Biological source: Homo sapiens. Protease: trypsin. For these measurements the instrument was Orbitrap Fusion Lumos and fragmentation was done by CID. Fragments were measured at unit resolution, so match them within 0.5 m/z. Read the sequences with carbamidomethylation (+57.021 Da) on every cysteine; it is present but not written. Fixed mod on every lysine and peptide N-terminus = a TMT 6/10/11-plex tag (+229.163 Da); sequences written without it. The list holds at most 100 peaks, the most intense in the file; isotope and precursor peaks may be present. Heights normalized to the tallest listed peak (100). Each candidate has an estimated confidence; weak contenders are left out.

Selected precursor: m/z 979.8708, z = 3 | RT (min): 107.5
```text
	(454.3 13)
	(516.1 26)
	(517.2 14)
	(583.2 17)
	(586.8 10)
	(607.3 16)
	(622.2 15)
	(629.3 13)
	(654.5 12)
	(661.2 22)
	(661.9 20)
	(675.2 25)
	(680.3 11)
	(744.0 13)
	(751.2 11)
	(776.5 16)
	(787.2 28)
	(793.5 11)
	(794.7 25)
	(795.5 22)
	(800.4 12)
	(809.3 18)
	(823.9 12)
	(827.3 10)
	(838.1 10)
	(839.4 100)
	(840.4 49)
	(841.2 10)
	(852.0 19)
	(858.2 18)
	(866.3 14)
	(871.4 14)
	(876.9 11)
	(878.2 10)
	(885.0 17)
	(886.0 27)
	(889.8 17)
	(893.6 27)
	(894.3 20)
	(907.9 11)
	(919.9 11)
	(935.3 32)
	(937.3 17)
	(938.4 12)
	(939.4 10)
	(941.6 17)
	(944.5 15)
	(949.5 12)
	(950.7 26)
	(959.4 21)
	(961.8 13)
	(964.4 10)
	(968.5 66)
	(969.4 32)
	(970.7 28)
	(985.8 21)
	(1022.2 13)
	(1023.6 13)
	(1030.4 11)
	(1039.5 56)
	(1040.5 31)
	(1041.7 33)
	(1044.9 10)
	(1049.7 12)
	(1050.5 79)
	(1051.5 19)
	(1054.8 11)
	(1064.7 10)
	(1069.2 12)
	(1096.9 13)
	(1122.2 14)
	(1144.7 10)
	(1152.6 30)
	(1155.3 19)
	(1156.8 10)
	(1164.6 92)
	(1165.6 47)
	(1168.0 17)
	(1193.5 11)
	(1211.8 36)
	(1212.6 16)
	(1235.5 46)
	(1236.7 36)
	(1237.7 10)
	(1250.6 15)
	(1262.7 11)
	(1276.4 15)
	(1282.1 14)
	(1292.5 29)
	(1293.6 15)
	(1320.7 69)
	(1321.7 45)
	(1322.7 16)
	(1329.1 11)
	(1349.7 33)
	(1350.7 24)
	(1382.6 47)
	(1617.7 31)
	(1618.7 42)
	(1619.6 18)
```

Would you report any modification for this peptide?
No reportable modification.

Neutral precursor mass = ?
Applying (m/z − 1.00728) × 3 yields 2936.591 Da.

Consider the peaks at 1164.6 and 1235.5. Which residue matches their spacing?
The difference is 70.9, which corresponds to alanine (A), residue mass 71.0.

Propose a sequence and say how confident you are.
MEYDGILIAGGPGNPALAEPLIQNVR
Estimated probability: 99%

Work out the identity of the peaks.
839.4 y7 | 1164.6 b8 | 1050.5 b19++ | 1320.7 y12 | 968.5 y8 | 1039.5 y9 | 840.4 y7 iso1 | 1165.6 b8 iso1 | 1382.6 b25++ | 1235.5 b9 | 1321.7 y12 iso1 | 1211.8 b22++ | 1349.7 b11 | 969.4 y8 iso1 | 1617.7 b14 | 1040.5 y9 iso1 | 1152.6 y10 | 893.6 b16++ | 516.1 y4 | 1350.7 b11 iso1 | 852.0 y17++ | 1155.3 b21++ | 809.3 b14++ | 858.2 b15++ | 944.5 y19++ | 629.3 y5 | 823.9 y16++

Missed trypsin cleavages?
It has none.

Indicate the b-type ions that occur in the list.
b8, b9, b11, b14, b15, b16, b19, b21, b22 and b25.

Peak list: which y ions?
y4, y5, y7, y8, y9, y10, y12, y16, y17 and y19.

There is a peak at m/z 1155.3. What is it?
The annotation at m/z 1155.3 is b21++, which stands for the first 21 residues (MEYDGILIAGGPGNPALAEPL), charge 2+.